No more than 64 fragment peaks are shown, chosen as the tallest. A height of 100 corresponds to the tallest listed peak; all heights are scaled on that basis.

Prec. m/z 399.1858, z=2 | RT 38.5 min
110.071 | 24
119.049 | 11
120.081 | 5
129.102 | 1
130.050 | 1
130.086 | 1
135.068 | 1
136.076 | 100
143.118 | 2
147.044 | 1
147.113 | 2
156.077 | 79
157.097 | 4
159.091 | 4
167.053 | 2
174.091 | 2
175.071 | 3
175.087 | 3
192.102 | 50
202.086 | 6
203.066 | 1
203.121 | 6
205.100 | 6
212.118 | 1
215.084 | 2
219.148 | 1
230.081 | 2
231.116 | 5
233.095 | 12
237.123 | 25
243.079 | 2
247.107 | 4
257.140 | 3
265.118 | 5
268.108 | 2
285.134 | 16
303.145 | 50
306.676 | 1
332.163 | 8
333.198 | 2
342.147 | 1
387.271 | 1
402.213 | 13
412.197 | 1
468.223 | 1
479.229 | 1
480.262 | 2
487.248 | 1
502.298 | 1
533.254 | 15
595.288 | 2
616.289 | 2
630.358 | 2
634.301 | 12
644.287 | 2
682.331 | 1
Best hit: YTMVFH (confident, 99%)
Theoretical neutral mass: 796.3578 Da
Error: -0.9 ppm
Observed mass: 796.357 Da
Fragment matches: y1 156.077, y2 303.145, y3 402.213, y4 533.254, y5 634.301, b2 265.118, y2-H2O 285.134, y5-H2O 616.289, b2-H2O 247.107, a2 237.123, MV-CO internal 203.121, TM-CO internal 205.100, TM-H2O internal 215.084, MV internal 231.116, TM internal 233.095, TMV internal 332.163, TMVF internal 479.229, imm. H 110.071, imm. F 120.081, imm. Y 136.076

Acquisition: Sample origin: Homo sapiens. Fragmentation type: HCD.